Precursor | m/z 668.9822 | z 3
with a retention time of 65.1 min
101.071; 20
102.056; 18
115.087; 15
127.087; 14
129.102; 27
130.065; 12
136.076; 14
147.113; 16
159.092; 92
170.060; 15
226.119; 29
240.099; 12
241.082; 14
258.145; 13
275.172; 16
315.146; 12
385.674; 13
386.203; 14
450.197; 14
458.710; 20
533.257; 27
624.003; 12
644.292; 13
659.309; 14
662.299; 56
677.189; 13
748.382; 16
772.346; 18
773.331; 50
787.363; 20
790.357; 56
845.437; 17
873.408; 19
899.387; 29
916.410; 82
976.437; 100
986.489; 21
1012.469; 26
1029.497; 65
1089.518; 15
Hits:
* SR[Deamidated]REEQELWQEEEQK: 55%
* SRR[Deamidated]EEQELWQEEEQK: 40%
Positional isomers that this scan does not fully resolve.
Protein's organism: Homo sapiens
Observed mass: 2003.925 Da
Peak identities, taking the likeliest candidate: 101.071 imm Q, 102.056 imm E, 129.102 y1-18, 147.113 y1, 159.092 imm W, 258.145 y2-17, 275.172 y2, 315.146 internal WQ, 385.674 b6-17^2, 386.203 y3-18, 450.197 b7-17^2, 458.710 b7^2, 533.257 y4, 644.292 y5-18, 659.309 b5, 662.299 y5, 772.346 y6-18, 773.331 y6-17, 787.363 b6, 790.357 y6, 899.387 b7-17, 916.410 b7, 976.437 y7, 1012.469 b8-17, 1029.497 b8, 1089.518 y8

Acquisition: The specimen is from Homo sapiens. Experimental condition: material: stimulated saliva; extract: LysC and trypsin digest; method: nano-LC C18 reversed phase, Q Exactive HF, top12 DDA HCD. The proteins underwent trypsin digestion. Frag. method: HCD.